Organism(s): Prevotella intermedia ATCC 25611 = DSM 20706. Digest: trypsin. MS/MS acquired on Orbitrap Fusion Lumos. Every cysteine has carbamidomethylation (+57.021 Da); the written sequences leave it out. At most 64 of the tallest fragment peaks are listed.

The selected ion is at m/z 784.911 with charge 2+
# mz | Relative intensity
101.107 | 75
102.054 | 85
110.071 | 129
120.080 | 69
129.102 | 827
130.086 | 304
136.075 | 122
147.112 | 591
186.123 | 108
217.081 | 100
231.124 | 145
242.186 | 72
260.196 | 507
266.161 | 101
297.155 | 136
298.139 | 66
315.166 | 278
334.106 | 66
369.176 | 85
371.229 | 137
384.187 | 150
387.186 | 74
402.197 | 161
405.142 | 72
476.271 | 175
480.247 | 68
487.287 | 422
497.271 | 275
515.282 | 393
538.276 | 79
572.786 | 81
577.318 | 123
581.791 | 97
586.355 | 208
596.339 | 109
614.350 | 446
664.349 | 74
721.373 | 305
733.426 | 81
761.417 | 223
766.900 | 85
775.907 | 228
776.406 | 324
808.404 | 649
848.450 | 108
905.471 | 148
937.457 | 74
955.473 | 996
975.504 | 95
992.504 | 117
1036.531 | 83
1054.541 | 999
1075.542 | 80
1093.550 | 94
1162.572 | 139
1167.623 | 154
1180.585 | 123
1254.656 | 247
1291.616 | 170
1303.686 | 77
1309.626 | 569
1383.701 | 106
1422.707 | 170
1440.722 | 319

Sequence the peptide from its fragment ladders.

Precursor m/z 784.911 at 2+ works out to 1567.807 Da neutral mass.

Here is the y series, read from the C-terminus and starting from water plus a proton (19.018):
y1 147.112: +128.094 = K
y2 260.196: +113.084 = L/I
y4 476.271: +216.075 = a gap consistent with D + T, or E + S
y5 577.318: +101.047 = T
y6 664.349: +87.031 = S
y7 721.373: +57.024 = G
y8 808.404: +87.031 = S
y9 955.473: +147.069 = F
y10 1054.541: +99.068 = V
y11 1167.623: +113.082 = L/I
y12 1254.656: +87.033 = S
y13 1383.701: +129.045 = E
y14 1440.722: +57.021 = G
Subtract the last y ion from the whole peptide (MH+): 128.09 = K

b ladder from the N-terminus, baseline proton = 1.007:
b2 186.123: +185.116 = a gap consistent with G + K
b3 315.166: +129.043 = E
b4 402.197: +87.031 = S
b5 515.282: +113.085 = L/I
b6 614.350: +99.068 = V
b7 761.417: +147.067 = F
b8 848.450: +87.033 = S
b9 905.471: +57.021 = G
b10 992.504: +87.033 = S
b11 1093.550: +101.046 = T
b12 1180.585: +87.035 = S
b13 1309.626: +129.041 = E
b14 1422.707: +113.081 = L/I
MH+ less water exceeds the last b ion by 128.10, corresponding to K

Matched peptide: KGESIVFSGSTSEIK. Calculated mass: 1567.809 Da. Caveat: nothing in these steps tells L from I.

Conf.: near certain
Fragment assignments: y1 +K 147.112 | y2 +I 260.196 | y4 +SE 476.271 | y5 +T 577.318 | y6 +S 664.349 | y7 +G 721.373 | y8 +S 808.404 | y9 +F 955.473 | y10 +V 1054.541 | y11 +I 1167.623 | y12 +S 1254.656 | y13 +E 1383.701 | y14 +G 1440.722 | b2 +KG 186.123 | b3 +E 315.166 | b4 +S 402.197 | b5 +I 515.282 | b6 +V 614.350 | b7 +F 761.417 | b8 +S 848.450 | b9 +G 905.471 | b10 +S 992.504 | b11 +T 1093.550 | b12 +S 1180.585 | b13 +E 1309.626 | b14 +I 1422.707 | y1-H2O 129.102 | y1-NH3 130.086 | y2-H2O 242.186 | y3-H2O 371.229 | y9-H2O 937.457 | y10-H2O 1036.531 | b3-H2O 297.155 | b3-NH3 298.139 | b4-H2O 384.187 | b5-H2O 497.271 | b6-H2O 596.339 | b11-H2O 1075.542 | b11-H2O^2 538.276 | b12-H2O 1162.572 | b12-H2O^2 581.791 | b13-H2O 1291.616 | a1 101.107 | a5 487.287 | a6 586.355 | a7 733.426 | p-H2O^2 775.907 | internal ES 217.081 | internal GESI 387.186 | imm. E 102.054 | imm. F 120.080 | p-H2O^2+i 776.406